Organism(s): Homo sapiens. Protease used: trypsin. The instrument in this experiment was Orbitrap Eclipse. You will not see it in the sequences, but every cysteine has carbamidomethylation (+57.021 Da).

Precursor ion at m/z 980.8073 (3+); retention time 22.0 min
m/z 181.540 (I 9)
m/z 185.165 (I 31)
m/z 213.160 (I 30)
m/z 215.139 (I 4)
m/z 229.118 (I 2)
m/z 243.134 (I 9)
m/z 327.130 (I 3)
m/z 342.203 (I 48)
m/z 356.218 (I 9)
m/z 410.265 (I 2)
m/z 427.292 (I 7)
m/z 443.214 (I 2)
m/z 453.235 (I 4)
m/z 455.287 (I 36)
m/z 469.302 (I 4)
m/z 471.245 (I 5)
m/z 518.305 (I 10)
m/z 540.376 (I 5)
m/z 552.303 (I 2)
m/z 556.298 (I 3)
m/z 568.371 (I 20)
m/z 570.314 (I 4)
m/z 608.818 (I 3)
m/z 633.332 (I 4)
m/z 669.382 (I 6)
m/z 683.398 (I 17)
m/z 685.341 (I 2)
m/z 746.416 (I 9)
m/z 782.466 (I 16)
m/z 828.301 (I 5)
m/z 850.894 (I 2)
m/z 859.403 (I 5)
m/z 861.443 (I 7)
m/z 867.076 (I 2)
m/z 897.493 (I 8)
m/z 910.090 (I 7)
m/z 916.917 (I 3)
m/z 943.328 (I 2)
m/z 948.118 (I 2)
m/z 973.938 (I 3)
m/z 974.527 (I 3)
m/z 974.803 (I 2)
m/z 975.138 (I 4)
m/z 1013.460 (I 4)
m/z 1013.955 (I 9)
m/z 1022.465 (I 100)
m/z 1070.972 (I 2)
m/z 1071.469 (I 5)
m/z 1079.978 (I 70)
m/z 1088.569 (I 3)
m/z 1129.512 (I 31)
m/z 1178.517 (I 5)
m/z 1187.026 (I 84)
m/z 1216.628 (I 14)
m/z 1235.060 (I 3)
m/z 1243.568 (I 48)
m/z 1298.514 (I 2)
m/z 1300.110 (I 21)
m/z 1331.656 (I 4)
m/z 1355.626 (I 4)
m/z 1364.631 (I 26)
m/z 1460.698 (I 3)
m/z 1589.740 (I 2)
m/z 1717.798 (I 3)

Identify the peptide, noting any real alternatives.
VIELLDVDPNDQEEDGANIDLDSQRK, confident

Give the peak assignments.
1022.465 = y18^2, 1187.026 = y21^2, 1079.978 = y19^2, 342.203 = b3, 1243.568 = y22^2, 455.287 = b4, 1129.512 = y20^2, 185.165 = a2, 213.160 = b2, 1364.631 = y24^2, 1300.110 = y23^2, 568.371 = b5, 683.398 = b6, 782.466 = b7, 1216.628 = y11, 518.305 = y4, 356.218 = int(IEL), 243.134 = int(IE), 746.416 = y6, 1013.955 = y18-NH3^2, 897.493 = b8, 910.090 = y24^3, 861.443 = y7, 427.292 = a4, 1071.469 = y19-NH3^2, 540.376 = a5, 471.245 = int(ELLD), 1178.517 = y21-NH3^2, 859.403 = y15^2, 975.138 = precursor-NH3^3, 469.302 = int(IELL), 633.332 = y5, 1355.626 = y24-H2O^2, 1013.460 = y18-H2O^2, 1331.656 = y12, 215.139 = int(IE-CO), 1088.569 = y9, 1235.060 = y22-NH3^2, 608.818 = y11^2, 1717.798 = y15, 1460.698 = y13, 973.938 = y17^2, 974.527 = y8, 916.917 = y16^2, 327.130 = int(DPN), 867.076 = y23^3, 1070.972 = y19-H2O^2, 1589.740 = y14, 229.118 = int(LD), 974.803 = precursor-H2O^3, 443.214 = int(LDVD), 850.894 = y15-NH3^2